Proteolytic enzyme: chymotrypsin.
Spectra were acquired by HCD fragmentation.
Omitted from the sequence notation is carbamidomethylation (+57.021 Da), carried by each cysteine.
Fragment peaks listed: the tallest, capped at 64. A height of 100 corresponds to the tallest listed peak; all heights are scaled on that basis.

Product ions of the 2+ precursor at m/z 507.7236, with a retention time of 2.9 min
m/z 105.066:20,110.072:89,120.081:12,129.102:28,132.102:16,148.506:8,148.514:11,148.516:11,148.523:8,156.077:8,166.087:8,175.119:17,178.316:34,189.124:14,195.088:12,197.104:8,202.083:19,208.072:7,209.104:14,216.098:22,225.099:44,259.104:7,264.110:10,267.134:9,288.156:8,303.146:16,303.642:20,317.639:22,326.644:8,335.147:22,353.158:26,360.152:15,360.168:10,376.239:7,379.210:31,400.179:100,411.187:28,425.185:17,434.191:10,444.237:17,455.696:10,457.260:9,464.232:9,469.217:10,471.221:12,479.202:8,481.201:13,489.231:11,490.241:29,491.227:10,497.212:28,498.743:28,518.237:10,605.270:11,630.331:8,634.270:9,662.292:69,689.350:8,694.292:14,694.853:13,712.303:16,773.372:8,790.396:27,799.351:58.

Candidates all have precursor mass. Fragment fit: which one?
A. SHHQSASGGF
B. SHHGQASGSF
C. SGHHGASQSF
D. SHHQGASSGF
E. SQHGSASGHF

(E)
Counting the matched b and y ions gives 3 for A, 4 for B, 4 for C, 4 for D and 13 for E.

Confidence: 99%
Explained peaks: y8²⁺ 400.179, imm(H) 110.072, y7 662.292, y8 799.351, b5 497.212, b3 353.158, b3-H2O 335.147, b2 216.098, b9²⁺ 425.185, y2 303.146, b8 712.303, b8-H2O 694.292, internal HG 195.088, imm(F) 120.081, y6 605.270, y3 360.168, a5 469.217, y5 518.237, y9-NH3²⁺ 455.696, b5-H2O 479.202, y1 166.087